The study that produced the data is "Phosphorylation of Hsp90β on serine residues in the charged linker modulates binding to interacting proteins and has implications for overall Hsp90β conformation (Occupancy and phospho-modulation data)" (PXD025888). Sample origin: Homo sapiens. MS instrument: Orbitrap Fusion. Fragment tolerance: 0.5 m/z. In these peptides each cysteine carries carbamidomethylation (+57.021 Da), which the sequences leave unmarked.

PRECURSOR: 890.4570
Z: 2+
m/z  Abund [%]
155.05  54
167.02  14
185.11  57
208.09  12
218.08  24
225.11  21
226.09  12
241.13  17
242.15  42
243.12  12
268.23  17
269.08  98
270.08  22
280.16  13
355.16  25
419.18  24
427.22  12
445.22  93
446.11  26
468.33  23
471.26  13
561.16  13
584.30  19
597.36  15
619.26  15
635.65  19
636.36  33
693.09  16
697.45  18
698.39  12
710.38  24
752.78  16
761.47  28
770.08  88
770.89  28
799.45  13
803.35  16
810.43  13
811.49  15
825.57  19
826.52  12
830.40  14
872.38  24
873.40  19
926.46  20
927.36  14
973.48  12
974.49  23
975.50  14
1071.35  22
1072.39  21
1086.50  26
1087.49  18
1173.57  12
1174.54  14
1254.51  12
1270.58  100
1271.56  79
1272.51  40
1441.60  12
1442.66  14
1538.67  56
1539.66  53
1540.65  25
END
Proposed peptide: IQPGNPSCTDLELSLK(+8.01) (prob. 0.99)
Modified residues: a heavy SILAC label on K16 | Elemental formula: C69[13C]6H126N18[15N]2O27S | Matched intensity: 43% | Bonds covered: 13 of 15 | Protein: AP-1 complex subunit beta-1 (AP1B1, Q10567) | Protein's organism: Homo sapiens | Neutral mass: 1778.899 Da | Order not shown by the fragments: I1-Q2, G4-N5
Explained peaks:
155.05,y1 +K(+8.01)
268.23,y2 +L
355.16,y3 +S
468.33,y4 +L
597.36,y5 +E
710.38,y6 +L
825.57,y7 +D
926.46,y8 +T
1086.50,y9 +C
1173.57,y10 +S
1270.58,y11 +P
1441.60,y13 +GN
1538.67,y14 +P
770.08,y14²⁺
242.15,b2 +IQ
225.11,b2-NH3
826.52,y7 13C
927.36,y8 13C
1087.49,y9 13C
1271.56,y11 13C
1539.66,y14 13C